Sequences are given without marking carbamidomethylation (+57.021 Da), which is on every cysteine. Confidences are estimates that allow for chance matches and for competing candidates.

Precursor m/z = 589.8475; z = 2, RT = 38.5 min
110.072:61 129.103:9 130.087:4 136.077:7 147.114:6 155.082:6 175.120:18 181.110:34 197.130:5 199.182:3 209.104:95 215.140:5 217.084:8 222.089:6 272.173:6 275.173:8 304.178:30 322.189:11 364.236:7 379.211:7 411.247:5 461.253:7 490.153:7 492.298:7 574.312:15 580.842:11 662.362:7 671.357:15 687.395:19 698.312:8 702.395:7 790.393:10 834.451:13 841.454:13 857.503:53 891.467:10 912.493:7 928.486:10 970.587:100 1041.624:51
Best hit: HALGLLYHVR
Assignment confidence: 99%
Not ruled out: n/a
Mods: none
Calculated mass: 1177.6720 Da
Mass error: +7.2 ppm
Backbone bonds with an ion: 8 of 9
Source protein: Coatomer subunit gamma-1 (COPG1, Q9Y678)
Organism: Homo sapiens
Identified fragments: {"110.072": "imm. H", "136.077": "imm. Y", "175.120": "y1", "181.110": "a2", "209.104": "b2", "304.178": "b3-H2O", "322.189": "b3", "379.211": "b4", "411.247": "y3", "492.298": "b5", "574.312": "y4", "580.842": "parent-H2O++", "687.395": "y5", "857.503": "y7", "970.587": "y8", "1041.624": "y9"}

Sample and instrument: Species: Homo sapiens. Fragmentation mode: HCD.